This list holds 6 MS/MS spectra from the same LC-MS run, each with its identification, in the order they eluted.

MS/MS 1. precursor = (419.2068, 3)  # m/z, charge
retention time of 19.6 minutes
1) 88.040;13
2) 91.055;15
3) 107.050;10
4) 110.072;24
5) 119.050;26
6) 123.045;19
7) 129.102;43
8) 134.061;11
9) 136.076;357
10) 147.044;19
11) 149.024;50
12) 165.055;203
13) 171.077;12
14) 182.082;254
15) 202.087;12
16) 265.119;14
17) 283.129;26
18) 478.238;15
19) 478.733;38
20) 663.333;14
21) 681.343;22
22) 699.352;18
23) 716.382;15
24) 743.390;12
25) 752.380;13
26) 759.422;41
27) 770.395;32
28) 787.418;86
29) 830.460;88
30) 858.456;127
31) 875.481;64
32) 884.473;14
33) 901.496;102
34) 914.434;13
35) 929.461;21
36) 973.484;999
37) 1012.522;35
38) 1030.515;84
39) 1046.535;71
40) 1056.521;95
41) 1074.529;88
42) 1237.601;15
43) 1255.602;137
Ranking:
1) RSRNTTAADTY (0.99)
Mods: none | Formula: C50H82N18O20 | Calculated monoisotopic mass: 1254.5953 Da | Observed mass: 1254.599 Da | Order not fixed by the main ion series: R1-T6
Annotated peaks:
ion	m/z
imm(D)	88.040
imm(Y)	136.076
y1	182.082
y2-H2O	265.119
y2	283.129
b9-H2O++	478.238
b9-NH3++	478.733
b6-NH3	699.352
b6	716.382
a7	759.422
b7-NH3	770.395
b7	787.418
a8	830.460
b8	858.456
b9	973.484
a10	1046.535
b10-H2O	1056.521
b10	1074.529
precursor	1255.602

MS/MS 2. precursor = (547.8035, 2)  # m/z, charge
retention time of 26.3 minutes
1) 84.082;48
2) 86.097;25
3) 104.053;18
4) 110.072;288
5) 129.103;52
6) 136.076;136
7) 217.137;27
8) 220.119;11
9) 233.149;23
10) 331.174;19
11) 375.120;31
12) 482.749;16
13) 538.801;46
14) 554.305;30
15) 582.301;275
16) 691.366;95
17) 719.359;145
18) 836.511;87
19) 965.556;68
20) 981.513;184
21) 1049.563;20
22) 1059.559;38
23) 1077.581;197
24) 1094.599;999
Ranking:
1) EERRKYTL (0.90)
Mods: none | Formula: C47H79N15O15 | Calculated monoisotopic mass: 1093.5880 Da | Observed mass: 1093.592 Da | Order not fixed by the main ion series: R3-Y6, T7-L8
Annotated peaks:
ion	m/z
imm(K-NH3)	84.082
imm(L/I)	86.097
imm(Y)	136.076
y2	233.149
precursor-H2O++	538.801
y6	836.511
y7	965.556
precursor	1094.599

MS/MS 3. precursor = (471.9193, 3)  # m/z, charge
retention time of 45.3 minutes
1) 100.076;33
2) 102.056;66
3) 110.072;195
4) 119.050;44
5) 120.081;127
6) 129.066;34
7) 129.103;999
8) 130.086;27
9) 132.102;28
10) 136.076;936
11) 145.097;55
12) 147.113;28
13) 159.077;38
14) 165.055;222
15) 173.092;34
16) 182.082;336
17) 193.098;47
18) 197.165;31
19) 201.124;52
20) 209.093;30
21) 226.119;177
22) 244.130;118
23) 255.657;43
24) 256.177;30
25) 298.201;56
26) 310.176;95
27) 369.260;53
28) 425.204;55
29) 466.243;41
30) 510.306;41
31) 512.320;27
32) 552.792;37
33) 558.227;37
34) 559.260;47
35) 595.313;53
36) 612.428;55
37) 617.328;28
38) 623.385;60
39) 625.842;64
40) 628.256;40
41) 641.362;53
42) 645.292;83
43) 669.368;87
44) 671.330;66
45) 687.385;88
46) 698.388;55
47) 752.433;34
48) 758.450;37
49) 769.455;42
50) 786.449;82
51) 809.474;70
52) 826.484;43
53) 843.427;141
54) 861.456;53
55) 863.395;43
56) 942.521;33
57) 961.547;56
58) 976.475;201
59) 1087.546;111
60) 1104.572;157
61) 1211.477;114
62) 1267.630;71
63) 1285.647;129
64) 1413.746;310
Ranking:
1) KLRELEGYDKY (0.99)
Mods: none | Formula: C64H100N16O20 | Calculated monoisotopic mass: 1412.7300 Da | Observed mass: 1412.736 Da | Order not fixed by the main ion series: L2-E6
Annotated peaks:
ion	m/z
imm(E)	102.056
imm(Y)	136.076
y1	182.082
b4-NH3++	255.657
y2	310.176
y3	425.204
precursor-NH3+++	466.243
b4-NH3	510.306
int. LREL	512.320
b9++	552.792
b5-NH3	623.385
y5-NH3	628.256
y5	645.292
b6-NH3	752.433
b6	769.455
b7	826.484
b9-NH3	1087.546
b9	1104.572
y10-H2O	1267.630
y10	1285.647
precursor	1413.746

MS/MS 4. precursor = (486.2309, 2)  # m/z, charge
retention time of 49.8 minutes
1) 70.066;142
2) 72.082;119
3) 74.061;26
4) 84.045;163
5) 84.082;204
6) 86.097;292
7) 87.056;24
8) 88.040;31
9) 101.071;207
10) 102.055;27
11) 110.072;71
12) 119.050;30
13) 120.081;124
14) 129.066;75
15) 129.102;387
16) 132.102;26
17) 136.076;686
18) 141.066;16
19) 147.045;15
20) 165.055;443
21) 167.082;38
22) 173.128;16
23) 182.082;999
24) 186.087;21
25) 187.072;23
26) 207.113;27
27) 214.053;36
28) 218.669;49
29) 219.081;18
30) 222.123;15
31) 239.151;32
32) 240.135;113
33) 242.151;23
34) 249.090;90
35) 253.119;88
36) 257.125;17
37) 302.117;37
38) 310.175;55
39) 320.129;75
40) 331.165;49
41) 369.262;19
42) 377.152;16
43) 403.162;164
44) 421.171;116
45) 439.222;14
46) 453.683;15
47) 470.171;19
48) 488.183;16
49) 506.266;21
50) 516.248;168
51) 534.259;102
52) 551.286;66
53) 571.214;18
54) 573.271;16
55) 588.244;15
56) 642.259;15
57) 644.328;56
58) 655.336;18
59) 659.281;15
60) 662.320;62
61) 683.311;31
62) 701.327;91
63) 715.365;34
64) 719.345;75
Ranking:
1) TM[+15.9949]ATIQGAY (0.99)
Mods: oxidation on M2 | Formula: C41H66N10O15S | Calculated monoisotopic mass: 970.4430 Da | Observed mass: 970.447 Da | Order not fixed by the main ion series: T1-M2
Annotated peaks:
ion	m/z
a1	74.061
imm(Q-NH3)	84.045
imm(L/I)	86.097
imm(Q)	101.071
int. GA	129.066
imm(Y)	136.076
y1	182.082
int. QG	186.087
int. M[+15.9949]A	219.081
int. IQ	242.151
b2	249.090
y2	253.119
int. QGA	257.125
b3-H2O	302.117
b3	320.129
b4-H2O	403.162
b4	421.171
a5	506.266
b5-H2O	516.248
b5	534.259
y5	551.286
b6	662.320
b7-H2O	701.327
b7	719.345

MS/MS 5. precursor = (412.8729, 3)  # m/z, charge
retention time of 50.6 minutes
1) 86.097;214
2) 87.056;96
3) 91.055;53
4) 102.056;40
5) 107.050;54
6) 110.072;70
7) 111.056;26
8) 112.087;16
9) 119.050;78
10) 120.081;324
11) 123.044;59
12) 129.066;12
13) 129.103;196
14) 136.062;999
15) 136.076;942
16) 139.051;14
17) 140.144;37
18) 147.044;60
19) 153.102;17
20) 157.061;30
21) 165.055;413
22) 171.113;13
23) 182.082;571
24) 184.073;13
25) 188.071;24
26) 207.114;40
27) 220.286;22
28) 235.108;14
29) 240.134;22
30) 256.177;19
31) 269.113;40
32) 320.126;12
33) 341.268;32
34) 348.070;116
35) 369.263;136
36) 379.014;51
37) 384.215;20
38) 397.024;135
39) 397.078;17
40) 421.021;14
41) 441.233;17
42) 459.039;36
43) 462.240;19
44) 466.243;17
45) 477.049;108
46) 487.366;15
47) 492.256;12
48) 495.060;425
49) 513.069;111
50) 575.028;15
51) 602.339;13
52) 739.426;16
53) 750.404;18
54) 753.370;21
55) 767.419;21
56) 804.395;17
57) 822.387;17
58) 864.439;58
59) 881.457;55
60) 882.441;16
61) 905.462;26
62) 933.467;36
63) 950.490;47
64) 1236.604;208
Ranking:
1) KTRFSFNSSY (0.90)
Mods: none | Formula: C56H81N15O17 | Calculated monoisotopic mass: 1235.5935 Da | Observed mass: 1235.597 Da | Order not fixed by the main ion series: K1-F6
Annotated peaks:
ion	m/z
imm(N)	87.056
imm(R-NH3)	112.087
imm(F)	120.081
imm(Y)	136.076
y1	182.082
y2	269.113
b6++	384.215
b7++	441.233
int. TRFS	492.256
b5-H2O	602.339
a6	739.426
b6-NH3	750.404
b6	767.419
b7-NH3	864.439
b7	881.457
b8-H2O	950.490
precursor	1236.604

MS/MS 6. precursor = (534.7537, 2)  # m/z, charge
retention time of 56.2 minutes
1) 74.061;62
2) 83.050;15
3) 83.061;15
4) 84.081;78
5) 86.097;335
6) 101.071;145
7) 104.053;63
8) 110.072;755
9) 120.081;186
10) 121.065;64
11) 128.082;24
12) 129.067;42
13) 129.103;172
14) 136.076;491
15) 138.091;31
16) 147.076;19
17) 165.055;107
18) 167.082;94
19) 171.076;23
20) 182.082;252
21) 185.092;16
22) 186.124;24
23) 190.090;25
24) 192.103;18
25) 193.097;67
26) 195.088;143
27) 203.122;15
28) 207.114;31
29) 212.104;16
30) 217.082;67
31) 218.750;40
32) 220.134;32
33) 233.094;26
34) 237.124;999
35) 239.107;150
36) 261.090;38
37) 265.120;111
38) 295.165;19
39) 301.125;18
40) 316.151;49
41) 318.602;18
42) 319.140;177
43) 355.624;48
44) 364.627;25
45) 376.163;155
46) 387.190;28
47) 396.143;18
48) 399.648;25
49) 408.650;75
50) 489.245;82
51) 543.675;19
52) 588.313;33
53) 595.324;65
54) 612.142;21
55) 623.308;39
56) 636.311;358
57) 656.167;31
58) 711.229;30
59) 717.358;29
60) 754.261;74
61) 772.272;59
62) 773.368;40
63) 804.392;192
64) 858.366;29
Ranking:
1) TYSEVIGHY (0.99)
Mods: none | Formula: C49H69N11O16 | Calculated monoisotopic mass: 1067.4924 Da | Observed mass: 1067.493 Da | Order not fixed by the main ion series: T1-Y2
Annotated peaks:
ion	m/z
a1	74.061
imm(L/I)	86.097
imm(H)	110.072
imm(Y)	136.076
y1	182.082
int. GH	195.088
int. SE	217.082
a2	237.124
b2	265.120
int. SEV	316.151
y2	319.140
y3	376.163
y4	489.245
y5	588.313
y6	717.358
y7	804.392

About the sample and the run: This sample is of Homo sapiens origin. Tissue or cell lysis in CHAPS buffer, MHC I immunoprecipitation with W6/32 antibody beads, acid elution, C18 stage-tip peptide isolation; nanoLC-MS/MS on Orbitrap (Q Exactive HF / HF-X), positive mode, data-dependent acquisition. Experimental condition: extract: MHC class I immunoprecipitated peptides. Digestion protocol: none (no protease).